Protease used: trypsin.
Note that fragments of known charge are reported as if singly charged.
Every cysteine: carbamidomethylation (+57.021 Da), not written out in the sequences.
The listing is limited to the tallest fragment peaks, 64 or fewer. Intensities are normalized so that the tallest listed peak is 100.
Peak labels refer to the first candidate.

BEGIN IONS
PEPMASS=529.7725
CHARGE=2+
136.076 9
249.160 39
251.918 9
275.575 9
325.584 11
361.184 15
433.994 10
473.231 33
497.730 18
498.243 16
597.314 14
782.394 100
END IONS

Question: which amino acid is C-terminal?
Arginine [R].

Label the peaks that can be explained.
{"immonium Y": 136.076, "a(2)": 249.160, "y(3)": 361.184, "y(8)^2+": 473.231, "y(4)": 498.243, "y(5)": 597.314, "y(7)": 782.394}

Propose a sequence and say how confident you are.
IYGQVHGER [99%]

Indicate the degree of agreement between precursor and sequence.
Expected m/z 529.7725; deviation 0.0 ppm.

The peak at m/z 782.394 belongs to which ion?
mz=782.394; ion=y(7); description=the last 7 residues (GQVHGER), charge 1+

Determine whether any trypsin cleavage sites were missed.
No site was missed.

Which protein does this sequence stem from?
Choline/ethanolamine kinase isoform X1 (LOC118280378, A0A9R0E3Q2, Spodoptera frugiperda), residues 304 to 312 (shared; other genes: 2).